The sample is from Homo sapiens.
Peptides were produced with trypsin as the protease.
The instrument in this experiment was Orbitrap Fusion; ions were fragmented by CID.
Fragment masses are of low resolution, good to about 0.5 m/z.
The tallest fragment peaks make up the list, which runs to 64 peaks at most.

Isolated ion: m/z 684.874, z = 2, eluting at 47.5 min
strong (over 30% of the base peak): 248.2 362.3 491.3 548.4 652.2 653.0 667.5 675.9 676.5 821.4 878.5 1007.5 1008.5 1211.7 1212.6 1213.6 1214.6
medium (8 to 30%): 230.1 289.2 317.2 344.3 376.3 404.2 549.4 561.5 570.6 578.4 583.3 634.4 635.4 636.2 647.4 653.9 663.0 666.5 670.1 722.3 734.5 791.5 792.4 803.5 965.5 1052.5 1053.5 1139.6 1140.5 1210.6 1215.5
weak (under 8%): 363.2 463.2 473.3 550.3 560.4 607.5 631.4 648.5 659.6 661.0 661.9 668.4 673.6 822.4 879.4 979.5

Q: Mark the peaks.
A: 491.3 y2+, 548.4 y3+, 635.4 y4+, 722.3 y5+, 878.5 y6+, 965.5 y7+, 1052.5 y8+, 317.2 b1+, 404.2 b2+, 647.4 b4+, 734.5 b5+, 821.4 b6+, 289.2 a1+, 463.2 a3+, 376.3 y1+ or a2+, 675.9 parent-H2O++, 549.4 y3+ 13C, 648.5 b4+ 13C, 822.4 b6+ 13C, 879.4 y6+ 13C, 1053.5 y8+ 13C

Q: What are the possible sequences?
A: [TMT6plex]-SSSRSSGDK[TMT6plex] [90%]

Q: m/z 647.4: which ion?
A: The peak at m/z 647.4 belongs to b4+, i.e. the first 4 residues (SSSR), charge 1+.

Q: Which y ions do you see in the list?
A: y2, y3, y4, y5, y6, y7 and y8.

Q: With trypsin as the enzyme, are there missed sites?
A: It contains 1, located after R4.